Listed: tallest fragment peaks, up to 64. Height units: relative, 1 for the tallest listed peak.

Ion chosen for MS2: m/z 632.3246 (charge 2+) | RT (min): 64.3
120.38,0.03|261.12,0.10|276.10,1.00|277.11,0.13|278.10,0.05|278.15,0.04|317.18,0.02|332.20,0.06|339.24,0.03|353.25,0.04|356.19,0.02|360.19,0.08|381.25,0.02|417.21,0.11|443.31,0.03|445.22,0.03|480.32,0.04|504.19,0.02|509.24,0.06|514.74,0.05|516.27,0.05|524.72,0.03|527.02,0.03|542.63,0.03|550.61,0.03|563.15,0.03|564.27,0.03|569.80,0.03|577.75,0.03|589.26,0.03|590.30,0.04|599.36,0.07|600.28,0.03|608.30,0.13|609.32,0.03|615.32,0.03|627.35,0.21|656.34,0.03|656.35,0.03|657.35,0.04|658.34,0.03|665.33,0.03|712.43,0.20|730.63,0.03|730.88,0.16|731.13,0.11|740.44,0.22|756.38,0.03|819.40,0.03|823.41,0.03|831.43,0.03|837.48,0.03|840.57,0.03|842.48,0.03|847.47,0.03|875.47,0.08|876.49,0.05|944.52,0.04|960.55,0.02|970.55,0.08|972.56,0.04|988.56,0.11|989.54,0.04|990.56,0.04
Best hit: FTPYVGPIIPC[Carbamidomethyl] - confident
PTMs: carbamidomethylation on C11; Formula: C61H90N12O15S; Monoisotopic mass: 1262.6369 Da; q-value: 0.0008; Protein: Stalled ribosome sensor GCN1 (GCN1, Q92616); Position in protein: 1771-1781; Species: Homo sapiens; Observed mass: 1262.635 Da; Peptide ends: one end was not made by the enzyme; Residues whose order the peaks leave open: F1-Y4, P7-I8, P10-C11
Identified fragments: y2 276.10 | internal-PYVGPI 627.35 | b5 608.30 | b9 988.56 | b9-18 970.55 | b8 875.47 | b4 509.24 | b5-18 590.30 | y6 656.35 | b6 665.33 | internal-GPII 381.25

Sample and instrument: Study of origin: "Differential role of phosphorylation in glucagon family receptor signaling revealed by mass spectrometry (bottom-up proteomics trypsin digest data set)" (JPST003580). Organism: Homo sapiens. Sample details: strain: FreeStyle 293-F; material: cells; treatment: biotinylated GCGR agonist; dose: 1 µM; time: 10 min. The peptides result from digestion with trypsin.